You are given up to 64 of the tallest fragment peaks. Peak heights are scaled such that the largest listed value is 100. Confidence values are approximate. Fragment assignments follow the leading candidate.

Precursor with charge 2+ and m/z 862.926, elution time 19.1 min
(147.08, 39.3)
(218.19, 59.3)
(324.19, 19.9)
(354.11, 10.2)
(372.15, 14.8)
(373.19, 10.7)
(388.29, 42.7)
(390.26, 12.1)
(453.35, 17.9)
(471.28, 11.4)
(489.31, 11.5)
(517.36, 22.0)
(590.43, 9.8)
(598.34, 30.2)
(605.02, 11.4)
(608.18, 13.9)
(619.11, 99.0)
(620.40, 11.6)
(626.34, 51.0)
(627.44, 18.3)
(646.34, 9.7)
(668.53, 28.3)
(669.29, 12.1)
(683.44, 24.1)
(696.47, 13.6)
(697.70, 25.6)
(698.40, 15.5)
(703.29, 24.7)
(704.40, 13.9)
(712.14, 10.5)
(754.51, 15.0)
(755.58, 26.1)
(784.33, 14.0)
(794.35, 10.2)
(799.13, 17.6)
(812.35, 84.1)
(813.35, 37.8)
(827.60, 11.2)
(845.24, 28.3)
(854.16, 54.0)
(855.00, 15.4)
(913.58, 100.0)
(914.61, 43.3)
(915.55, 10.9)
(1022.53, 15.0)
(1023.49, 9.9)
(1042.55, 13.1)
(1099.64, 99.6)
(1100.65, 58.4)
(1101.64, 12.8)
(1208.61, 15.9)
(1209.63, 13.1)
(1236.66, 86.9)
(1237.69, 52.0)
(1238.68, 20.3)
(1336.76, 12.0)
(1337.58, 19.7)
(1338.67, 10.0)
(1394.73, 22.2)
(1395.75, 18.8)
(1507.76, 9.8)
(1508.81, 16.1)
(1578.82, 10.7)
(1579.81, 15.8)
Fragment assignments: 913.58 = y9; 1099.64 = y11; 619.11 = y12^2+; 1236.66 = y12; 812.35 = b9; 218.19 = y2; 1100.65 = y11 isotope; 854.16 = prec-H2O^2+; 1237.69 = y12 isotope; 626.34 = b7; 914.61 = y9 isotope; 388.29 = y4; 147.08 = y1; 813.35 = b9 isotope; 598.34 = a7; 668.53 = y13^2+; 755.58 = y15^2+; 703.29 = y7; 683.44 = b8; 1394.73 = b15; 517.36 = y5; 1337.58 = b14; 1395.75 = b15 isotope; 627.44 = b7 isotope; 799.13 = y16^2+; 1208.61 = b13; 1579.81 = y16-NH3; 754.51 = b16^2+; 1022.53 = b11; 372.15 = b5-H2O; 704.40 = y7 isotope; 1209.63 = b13 isotope; 1042.55 = y10; 390.26 = b5; 489.31 = b6; 471.28 = b6-H2O; 605.02 = b13^2+; 827.60 = y17^2+; 1578.82 = b17; 712.14 = y14^2+; 794.35 = b9-H2O; 1338.67 = b14 isotope; 1023.49 = b11 isotope; 1507.76 = b16; 646.34 = y6
Suggested sequence: AGSSSVHGEPLGEEGLAK
Posterior probability: 99%
Other contenders: none
PTMs: none | Theoretical neutral mass: 1723.8377 Da | Matched intensity: 83% | Cleavages seen: 16 of 17 | From protein: Transketolase (Ccel_3415, B8I1R8) | Species: Ruminiclostridium cellulolyticum | Neutral mass: 1723.837 Da | Order not shown by the fragments: P10-L11

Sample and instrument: The sample: organism: Ruminiclostridium cellulolyticum + Desulfovibrio vulgaris + Methanospirillum hungatei + Methanosaeta concilii; strain: H10 + Hildenborough + JF-1 + GP6; material: cells (quad-culture cell pellet); medium: modified VM medium with 10 g/L cellulose. The digesting enzyme was trypsin. Run on LTQ Orbitrap Elite, fragmented with HCD. MS2 resolution: low (0.5 m/z tolerance).